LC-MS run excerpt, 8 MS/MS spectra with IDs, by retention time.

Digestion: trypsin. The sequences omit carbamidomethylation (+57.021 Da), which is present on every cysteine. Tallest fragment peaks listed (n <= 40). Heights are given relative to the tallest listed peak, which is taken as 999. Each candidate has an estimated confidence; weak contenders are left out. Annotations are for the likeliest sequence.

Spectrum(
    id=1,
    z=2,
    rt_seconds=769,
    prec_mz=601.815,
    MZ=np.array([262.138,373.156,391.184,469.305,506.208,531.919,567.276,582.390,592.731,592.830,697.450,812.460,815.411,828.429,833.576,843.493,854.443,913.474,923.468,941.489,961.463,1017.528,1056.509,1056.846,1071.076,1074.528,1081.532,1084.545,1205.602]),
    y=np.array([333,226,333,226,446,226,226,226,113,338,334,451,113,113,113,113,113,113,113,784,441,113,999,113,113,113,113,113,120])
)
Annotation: y2 = 262.138, y3 = 391.184, y4 = 506.208, b7 = 812.460, b8-18 = 923.468, b8 = 941.489, y8 = 961.463, b9 = 1056.509
Call: LKKPETDEDK (very likely, 90%)
Calculated monoisotopic mass: 1201.6190 Da
Bonds covered: 5 of 9
Residues the ladder does not order: L1-K2, K3-T6

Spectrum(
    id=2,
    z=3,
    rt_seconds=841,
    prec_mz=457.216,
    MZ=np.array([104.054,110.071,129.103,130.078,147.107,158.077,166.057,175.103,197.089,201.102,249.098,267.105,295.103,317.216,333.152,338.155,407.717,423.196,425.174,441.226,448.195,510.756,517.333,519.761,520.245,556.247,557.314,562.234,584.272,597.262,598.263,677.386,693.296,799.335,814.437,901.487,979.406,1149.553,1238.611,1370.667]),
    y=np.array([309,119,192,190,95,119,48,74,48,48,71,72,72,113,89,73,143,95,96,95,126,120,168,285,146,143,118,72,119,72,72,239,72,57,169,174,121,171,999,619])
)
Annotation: imm M = 104.054, imm H = 110.071, y1-18 = 129.103, y3 = 317.216, y7^2 = 407.717, y9-18^2 = 510.756, y5 = 517.333, y9^2 = 519.761, y10^2 = 584.272, y7 = 814.437, y10-18 = 1149.553, y11 = 1238.611
Call: MAEHSHCSLGIK (near certain, 99%)
Calculated monoisotopic mass: 1368.6278 Da
Bonds covered: 6 of 11
Residues the ladder does not order: H4-S5, H6-C7, S8-L9, G10-K12

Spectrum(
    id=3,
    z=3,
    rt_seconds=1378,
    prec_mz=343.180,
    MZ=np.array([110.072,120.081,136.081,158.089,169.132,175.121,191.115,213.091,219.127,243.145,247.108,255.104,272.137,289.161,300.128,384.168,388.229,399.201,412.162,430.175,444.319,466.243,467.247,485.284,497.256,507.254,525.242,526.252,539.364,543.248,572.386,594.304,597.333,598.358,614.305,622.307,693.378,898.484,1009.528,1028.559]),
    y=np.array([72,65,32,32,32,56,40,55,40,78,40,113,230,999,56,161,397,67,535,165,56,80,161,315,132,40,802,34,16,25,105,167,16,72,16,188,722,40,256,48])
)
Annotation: imm H = 110.072, y1-17 = 158.089, y1 = 175.121, y4^2 = 243.145, b4^2 = 272.137, y2 = 289.161, y3 = 388.229, b3-18 = 412.162, b3 = 430.175, y4 = 485.284, b4-18 = 525.242, b4 = 543.248, y5 = 598.358, b5-18 = 622.307, y7 = 898.484
Call: EYHLPVNR (near certain, 99%)
Calculated monoisotopic mass: 1026.5247 Da
Bonds covered: 6 of 7
Residues the ladder does not order: Y2-H3

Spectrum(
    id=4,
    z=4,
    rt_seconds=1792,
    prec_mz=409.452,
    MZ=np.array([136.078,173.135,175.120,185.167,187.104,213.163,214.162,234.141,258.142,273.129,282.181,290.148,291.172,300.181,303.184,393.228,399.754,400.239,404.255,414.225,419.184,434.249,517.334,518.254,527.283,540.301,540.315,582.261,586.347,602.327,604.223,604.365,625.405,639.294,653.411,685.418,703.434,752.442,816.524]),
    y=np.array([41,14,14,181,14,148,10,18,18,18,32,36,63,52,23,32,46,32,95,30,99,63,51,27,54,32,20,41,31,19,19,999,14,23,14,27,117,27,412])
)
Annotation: imm Y = 136.078, y1 = 175.120, y2 = 290.148, b3 = 393.228, y3 = 419.184, b7^2 = 434.249, b9^2 = 527.283, b4 = 540.301, y4 = 582.261, b6 = 752.442
Call: RVHFLVDEGYEDR (very likely, 90%)
Calculated monoisotopic mass: 1633.7849 Da
Bonds covered: 8 of 12
Residues the ladder does not order: R1-H3, L5-V6, E8-G9

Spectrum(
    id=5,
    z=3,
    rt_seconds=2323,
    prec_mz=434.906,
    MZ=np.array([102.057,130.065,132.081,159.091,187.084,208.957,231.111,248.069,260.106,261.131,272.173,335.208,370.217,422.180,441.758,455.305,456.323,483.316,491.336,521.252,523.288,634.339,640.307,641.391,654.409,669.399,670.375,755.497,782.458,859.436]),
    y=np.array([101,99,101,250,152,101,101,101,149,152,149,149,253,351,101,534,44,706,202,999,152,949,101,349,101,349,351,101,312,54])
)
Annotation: imm W = 159.091, int(CS) = 248.069, int(VC) = 260.106, y4^2 = 261.131, b3 = 370.217, y3 = 422.180, y4 = 521.252, y5 = 634.339, b6 = 782.458
Call: RVNLWLVCSR (very likely, 90%)
Calculated monoisotopic mass: 1301.7027 Da
Bonds covered: 4 of 9
Residues the ladder does not order: R1-N3, L4-W5, C8-R10

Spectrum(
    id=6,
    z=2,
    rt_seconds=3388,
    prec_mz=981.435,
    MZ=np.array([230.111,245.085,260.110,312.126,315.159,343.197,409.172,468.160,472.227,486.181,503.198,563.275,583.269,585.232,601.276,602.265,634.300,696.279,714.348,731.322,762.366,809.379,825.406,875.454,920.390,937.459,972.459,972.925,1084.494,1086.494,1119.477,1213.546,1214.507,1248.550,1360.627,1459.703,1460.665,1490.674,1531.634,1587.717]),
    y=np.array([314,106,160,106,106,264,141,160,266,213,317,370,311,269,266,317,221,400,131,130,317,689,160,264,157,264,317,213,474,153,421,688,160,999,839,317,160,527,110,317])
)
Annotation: int(MQ) = 260.110, b4 = 503.198, b5-17 = 585.232, b5 = 602.265, y6 = 696.279, b6-18 = 731.322, y7 = 809.379, y8-17 = 920.390, precursor-17^2 = 972.925, y9 = 1084.494, y10 = 1213.546, b10-18 = 1248.550, y11 = 1360.627, y12 = 1459.703, y13 = 1587.717
Call: ENMQVFEFQLSSEDMK (very likely, 90%)
Calculated monoisotopic mass: 1960.8547 Da
Bonds covered: 7 of 15
Residues the ladder does not order: E1-M3, F8-Q9, S11-K16

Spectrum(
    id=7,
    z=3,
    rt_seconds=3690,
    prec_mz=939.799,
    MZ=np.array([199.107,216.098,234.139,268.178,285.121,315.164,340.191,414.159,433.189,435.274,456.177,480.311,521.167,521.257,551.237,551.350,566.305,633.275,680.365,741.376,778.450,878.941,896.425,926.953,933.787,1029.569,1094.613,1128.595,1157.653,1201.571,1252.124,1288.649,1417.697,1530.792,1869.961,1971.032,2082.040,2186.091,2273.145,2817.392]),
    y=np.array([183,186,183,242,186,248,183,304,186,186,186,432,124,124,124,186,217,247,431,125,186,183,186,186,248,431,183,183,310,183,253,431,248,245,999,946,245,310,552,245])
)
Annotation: int(TP) = 199.107, int(NT) = 216.098, b3 = 315.164, y3 = 435.274, y4 = 566.305, y6 = 778.450, y15-17^2 = 926.953, precursor-18^3 = 933.787, y8 = 1029.569, y20^2 = 1201.571, y21^2 = 1252.124, y10 = 1288.649, y11 = 1417.697, y12 = 1530.792, y15 = 1869.961, y16 = 1971.032, y17-17 = 2082.040, y18 = 2186.091, y19 = 2273.145, precursor = 2817.392
Call: ISNTESSQTPELIEMQNHVIMFLR (near certain, 99%)
Calculated monoisotopic mass: 2816.3837 Da
Bonds covered: 13 of 23
Residues the ladder does not order: I1-N3, S7-Q8, P10-L12, M15-Q16, N17-H18, V19-I20, F22-R24

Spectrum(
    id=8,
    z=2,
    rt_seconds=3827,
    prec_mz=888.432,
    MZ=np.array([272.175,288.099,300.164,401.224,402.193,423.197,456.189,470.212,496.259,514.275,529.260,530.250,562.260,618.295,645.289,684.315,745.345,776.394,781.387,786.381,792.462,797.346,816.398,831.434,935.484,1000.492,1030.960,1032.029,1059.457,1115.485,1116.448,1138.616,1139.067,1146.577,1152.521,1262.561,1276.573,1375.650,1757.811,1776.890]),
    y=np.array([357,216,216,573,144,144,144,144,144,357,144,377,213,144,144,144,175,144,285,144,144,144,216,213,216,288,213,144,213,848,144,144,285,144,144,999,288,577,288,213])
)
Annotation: b3 = 401.224, y4 = 530.250, int(WLFD) = 562.260, y5 = 645.289, b6 = 776.394, y9 = 1115.485, y10 = 1262.561, y11 = 1375.650
Call: TLWLFDINQDPEER (very likely, 90%)
Calculated monoisotopic mass: 1774.8526 Da
Bonds covered: 6 of 13
Residues the ladder does not order: T1-W3, I7-Q9, P11-R14